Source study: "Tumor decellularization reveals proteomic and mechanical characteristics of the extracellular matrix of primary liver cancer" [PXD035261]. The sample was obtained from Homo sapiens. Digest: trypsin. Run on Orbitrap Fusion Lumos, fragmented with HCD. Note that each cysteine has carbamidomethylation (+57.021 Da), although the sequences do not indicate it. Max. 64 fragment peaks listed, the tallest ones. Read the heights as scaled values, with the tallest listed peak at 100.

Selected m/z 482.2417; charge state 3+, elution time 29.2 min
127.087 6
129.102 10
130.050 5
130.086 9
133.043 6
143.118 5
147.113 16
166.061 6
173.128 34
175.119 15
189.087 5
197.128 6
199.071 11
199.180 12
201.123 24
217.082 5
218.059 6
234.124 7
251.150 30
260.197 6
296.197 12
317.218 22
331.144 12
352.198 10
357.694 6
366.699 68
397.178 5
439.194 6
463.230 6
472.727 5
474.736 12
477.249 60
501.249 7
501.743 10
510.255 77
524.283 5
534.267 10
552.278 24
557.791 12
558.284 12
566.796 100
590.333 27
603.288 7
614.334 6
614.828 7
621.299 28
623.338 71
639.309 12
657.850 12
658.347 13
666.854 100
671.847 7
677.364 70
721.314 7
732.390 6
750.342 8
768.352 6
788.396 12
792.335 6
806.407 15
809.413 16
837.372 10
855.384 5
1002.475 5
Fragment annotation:
m/z 147.113: y1 +K
m/z 260.197: y2 +L
m/z 317.218: y3 +G
m/z 477.249: y4 +C
m/z 590.333: y5 +L
m/z 677.364: y6 +S
m/z 806.407: y7 +E
m/z 251.150: b2 +IH
m/z 352.198: b3 +T
m/z 552.278: b5 +EA
m/z 639.309: b6 +S
m/z 768.352: b7 +E
m/z 855.384: b8 +S
m/z 129.102: y1-H2O
m/z 130.086: y1-NH3
m/z 788.396: y7-H2O
m/z 463.230: b4-H2O
m/z 534.267: b5-H2O
m/z 621.299: b6-H2O
m/z 750.342: b7-H2O
m/z 837.372: b8-H2O
m/z 524.283: a5
m/z 331.144: int. LCG
m/z 439.194: int. HTEA
m/z 133.043: C(cam) immonium
Candidates: {"IHTEASESLCGLK": "secure"}
PTMs: only the fixed ones; Formula: C60H101N17O22S; Precursor mass error: +0.3 ppm; Intensity explained: 37%; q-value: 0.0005; Neutral mass: 1443.703 Da; Specificity: one end was not made by the enzyme; Order not fixed by the main ion series: I1-H2, E4-A5